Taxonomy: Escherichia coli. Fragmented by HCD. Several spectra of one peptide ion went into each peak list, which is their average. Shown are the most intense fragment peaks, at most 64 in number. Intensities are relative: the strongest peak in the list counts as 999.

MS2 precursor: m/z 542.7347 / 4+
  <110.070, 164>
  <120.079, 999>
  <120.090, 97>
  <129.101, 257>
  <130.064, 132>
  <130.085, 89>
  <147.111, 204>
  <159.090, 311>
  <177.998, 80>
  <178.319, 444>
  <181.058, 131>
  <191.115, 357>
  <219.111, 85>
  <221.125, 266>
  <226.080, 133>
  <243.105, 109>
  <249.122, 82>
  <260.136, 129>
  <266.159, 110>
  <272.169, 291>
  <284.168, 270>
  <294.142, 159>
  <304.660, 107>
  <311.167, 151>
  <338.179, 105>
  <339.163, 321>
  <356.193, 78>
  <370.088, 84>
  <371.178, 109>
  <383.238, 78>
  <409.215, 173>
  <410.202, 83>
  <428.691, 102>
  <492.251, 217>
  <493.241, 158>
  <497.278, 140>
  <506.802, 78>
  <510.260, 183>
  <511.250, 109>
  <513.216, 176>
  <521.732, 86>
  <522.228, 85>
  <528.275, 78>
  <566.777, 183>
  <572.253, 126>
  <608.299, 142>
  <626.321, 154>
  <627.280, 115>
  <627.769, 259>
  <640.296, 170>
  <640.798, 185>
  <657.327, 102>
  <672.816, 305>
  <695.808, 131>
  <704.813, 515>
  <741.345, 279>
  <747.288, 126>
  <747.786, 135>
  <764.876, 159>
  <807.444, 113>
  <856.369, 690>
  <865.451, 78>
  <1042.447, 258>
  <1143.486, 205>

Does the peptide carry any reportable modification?
Yes, list cysteinylation on C7.

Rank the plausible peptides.
QNLATFC(cys)QTWDDENVHK (near certain, 99%)

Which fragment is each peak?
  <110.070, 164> [imm(H)]
  <120.079, 999> [imm(F)]
  <120.090, 97> [?]
  <129.101, 257> [y_1-H2O]
  <130.064, 132> [?]
  <130.085, 89> [y_1-NH3]
  <147.111, 204> [y_1]
  <159.090, 311> [imm(W)]
  <177.998, 80> [?]
  <178.319, 444> [?]
  <181.058, 131> [?]
  <191.115, 357> [?]
  <219.111, 85> [?]
  <221.125, 266> [TF-CO internal]
  <226.080, 133> [b_2-NH3]
  <243.105, 109> [b_2]
  <249.122, 82> [TF internal]
  <260.136, 129> [?]
  <266.159, 110> [y_2-H2O]
  <272.169, 291> [?]
  <284.168, 270> [y_2]
  <294.142, 159> [?]
  <304.660, 107> [y_5-H2O 2+]
  <311.167, 151> [?]
  <338.179, 105> [b_3-H2O]
  <339.163, 321> [b_3-NH3]
  <356.193, 78> [b_3]
  <370.088, 84> [FC(cys) internal]
  <371.178, 109> [y_6 2+]
  <383.238, 78> [y_3]
  <409.215, 173> [b_4-H2O]
  <410.202, 83> [b_4-NH3]
  <428.691, 102> [y_7 2+]
  <492.251, 217> [?]
  <493.241, 158> [?]
  <497.278, 140> [y_4]
  <506.802, 78> [?]
  <510.260, 183> [b_5-H2O]
  <511.250, 109> [b_5-NH3]
  <513.216, 176> [y_8-NH3 2+]
  <521.732, 86> [y_8 2+]
  <522.228, 85> [y_8 2+ M+1]
  <528.275, 78> [b_5]
  <566.777, 183> [?]
  <572.253, 126> [y_9 2+]
  <608.299, 142> [y_5-H2O]
  <626.321, 154> [y_5]
  <627.280, 115> [y_10-H2O 2+]
  <627.769, 259> [y_10-NH3 2+]
  <640.296, 170> [?]
  <640.798, 185> [?]
  <657.327, 102> [b_6-H2O]
  <672.816, 305> [?]
  <695.808, 131> [?]
  <704.813, 515> [?]
  <741.345, 279> [y_6]
  <747.288, 126> [y_11 2+]
  <747.786, 135> [y_11 2+ M+1]
  <764.876, 159> [?]
  <807.444, 113> [?]
  <856.369, 690> [y_7]
  <865.451, 78> [?]
  <1042.447, 258> [y_8]
  <1143.486, 205> [y_9]

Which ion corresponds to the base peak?
What appears at m/z 120.079 is imm(F), namely the immonium ion of phenylalanine.

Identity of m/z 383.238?
m/z 383.238 = y_3; the last 3 residues (VHK), charge 1+.

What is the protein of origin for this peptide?
Glutamate decarboxylase alpha (gadA, P69908), residues 58 to 74 (not unique: other genes encoding it, 1).

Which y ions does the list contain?
y1, y2, y3, y4, y5, y6, y7, y8, y9 and y11.